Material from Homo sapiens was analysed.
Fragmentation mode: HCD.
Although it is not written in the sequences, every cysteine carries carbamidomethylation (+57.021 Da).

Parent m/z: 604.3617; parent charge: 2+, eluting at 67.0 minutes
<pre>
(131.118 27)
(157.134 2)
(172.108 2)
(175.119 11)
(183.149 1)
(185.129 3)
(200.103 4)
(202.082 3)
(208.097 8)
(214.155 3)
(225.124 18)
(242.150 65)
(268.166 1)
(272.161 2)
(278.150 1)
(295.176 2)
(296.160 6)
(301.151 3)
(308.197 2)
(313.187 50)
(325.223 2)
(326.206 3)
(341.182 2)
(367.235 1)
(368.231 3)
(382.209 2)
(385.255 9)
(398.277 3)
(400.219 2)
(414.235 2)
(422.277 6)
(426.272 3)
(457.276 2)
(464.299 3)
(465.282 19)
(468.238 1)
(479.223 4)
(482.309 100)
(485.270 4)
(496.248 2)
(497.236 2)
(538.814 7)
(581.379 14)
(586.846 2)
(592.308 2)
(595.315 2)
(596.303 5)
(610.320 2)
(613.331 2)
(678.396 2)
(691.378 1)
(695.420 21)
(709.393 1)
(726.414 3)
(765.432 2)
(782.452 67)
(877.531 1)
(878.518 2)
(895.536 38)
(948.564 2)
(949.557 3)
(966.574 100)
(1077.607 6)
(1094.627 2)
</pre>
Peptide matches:
1. LQALSNVPPLR, 99%
Formula: C54H94N16O15 | Mass error: +0.3 ppm | Explained intensity: 87% | Bond coverage: 9 of 10 | From protein: Ubiquitin carboxyl-terminal hydrolase 39 (USP39, Q53GS9) | Taxon: Homo sapiens | Order not shown by the fragments: P9-L10
Marked peaks:
ion	m/z
int AL-CO	157.134
int QA-CO	172.108
y1	175.119
int AL	185.129
int QA	200.103
int SN	202.082
a2	214.155
b2-NH3	225.124
b2	242.150
int ALS	272.161
b3-H2O	295.176
b3-NH3	296.160
int SNV	301.151
int PPL	308.197
b3	313.187
y3-NH3	368.231
y3	385.255
a4	398.277
int QALS	400.219
int LSNV	414.235
b4	426.272
y4-H2O	464.299
y4-NH3	465.282
y4	482.309
y10-H2O++	538.814
y5	581.379
b6-NH3	610.320
y6-NH3	678.396
y6	695.420
b7-NH3	709.393
b7	726.414
y7-NH3	765.432
y7	782.452
y8-H2O	877.531
y8	895.536
y9-H2O	948.564
y9	966.574
y10-NH3	1077.607
y10	1094.627